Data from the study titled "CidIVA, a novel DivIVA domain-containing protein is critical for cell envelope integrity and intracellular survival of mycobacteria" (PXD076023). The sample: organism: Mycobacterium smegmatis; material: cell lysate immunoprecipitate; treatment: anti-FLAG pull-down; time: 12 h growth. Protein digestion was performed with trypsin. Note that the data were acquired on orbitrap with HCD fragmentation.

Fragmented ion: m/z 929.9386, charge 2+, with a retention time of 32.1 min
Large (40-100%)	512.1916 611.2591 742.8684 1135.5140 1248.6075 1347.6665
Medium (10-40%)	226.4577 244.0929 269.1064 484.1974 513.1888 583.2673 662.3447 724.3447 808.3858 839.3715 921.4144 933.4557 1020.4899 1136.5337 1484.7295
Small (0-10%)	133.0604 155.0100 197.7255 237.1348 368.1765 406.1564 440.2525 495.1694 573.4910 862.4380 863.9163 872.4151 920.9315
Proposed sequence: DQMHVIDSAAESESLAR (90%)
Modified residues: none
Chemical formula: C75H123N23O30S
Monoisotopic mass: 1857.8527 Da
Mass error: +5.4 ppm
Explained intensity: 89%
Bond coverage: 10 of 16
Stretches of unproven order: A10-E11, S12-R17
Fragment assignments: 662.3447 [y6] | 862.4380 [y8] | 933.4557 [y9] | 1020.4899 [y10] | 1135.5140 [y11] | 1248.6075 [y12] | 1347.6665 [y13] | 1484.7295 [y14] | 742.8684 [y14^2] | 808.3858 [y15^2] | 872.4151 [y16^2] | 244.0929 [b2] | 512.1916 [b4] | 611.2591 [b5] | 724.3447 [b6] | 839.3715 [b7] | 863.9163 [y16-NH3^2] | 495.1694 [b4-NH3] | 484.1974 [a4] | 583.2673 [a5] | 920.9315 [parent-H2O^2] | 921.4144 [parent-NH3^2] | 237.1348 [int. HV] | 269.1064 [int. MH] | 368.1765 [int. MHV]